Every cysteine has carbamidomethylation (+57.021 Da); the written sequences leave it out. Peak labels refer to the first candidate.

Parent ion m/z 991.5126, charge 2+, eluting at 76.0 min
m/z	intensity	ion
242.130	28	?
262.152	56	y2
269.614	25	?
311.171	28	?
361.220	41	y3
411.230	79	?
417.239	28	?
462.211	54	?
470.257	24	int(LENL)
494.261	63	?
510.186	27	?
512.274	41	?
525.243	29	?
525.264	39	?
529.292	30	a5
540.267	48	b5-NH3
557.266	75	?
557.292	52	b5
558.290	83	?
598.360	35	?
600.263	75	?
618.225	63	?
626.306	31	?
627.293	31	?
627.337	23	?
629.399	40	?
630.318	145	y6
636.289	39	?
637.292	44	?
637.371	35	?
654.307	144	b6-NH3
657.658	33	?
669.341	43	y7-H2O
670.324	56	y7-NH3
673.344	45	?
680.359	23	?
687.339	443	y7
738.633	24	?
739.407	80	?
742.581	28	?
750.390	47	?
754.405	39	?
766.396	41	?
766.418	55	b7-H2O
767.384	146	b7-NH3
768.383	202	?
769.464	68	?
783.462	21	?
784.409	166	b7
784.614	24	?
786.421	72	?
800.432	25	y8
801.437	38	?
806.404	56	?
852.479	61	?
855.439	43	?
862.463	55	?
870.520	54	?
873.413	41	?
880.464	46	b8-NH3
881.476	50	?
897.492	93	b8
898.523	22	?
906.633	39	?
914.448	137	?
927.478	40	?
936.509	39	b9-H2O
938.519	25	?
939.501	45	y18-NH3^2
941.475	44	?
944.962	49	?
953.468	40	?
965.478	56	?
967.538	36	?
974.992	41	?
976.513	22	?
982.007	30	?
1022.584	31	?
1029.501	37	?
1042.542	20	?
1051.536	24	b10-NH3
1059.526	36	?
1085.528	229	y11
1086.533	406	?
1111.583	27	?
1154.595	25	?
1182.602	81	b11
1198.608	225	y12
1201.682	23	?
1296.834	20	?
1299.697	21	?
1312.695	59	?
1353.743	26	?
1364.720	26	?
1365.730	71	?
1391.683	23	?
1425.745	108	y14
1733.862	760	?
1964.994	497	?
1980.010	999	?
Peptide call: SLENLNLLGNNLGPDGVSR (fairly confident)
Mods: none | Formula: C83H140N26O30 | Calculated monoisotopic mass: 1981.0229 Da | Bond coverage: 8 of 18 | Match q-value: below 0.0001 | Protein match: NLR family pyrin domain containing 13 (NLRP13, G3MYV6) | Position in protein: 1015-1033 | Neutral mass: 1981.011 Da | Stretches of unproven order: S1-L5, N6-L7, G9-N11, P14-G16, S18-R19

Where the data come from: Biological source: Bos taurus. The sample was digested using trypsin. MS instrument: timsTOF.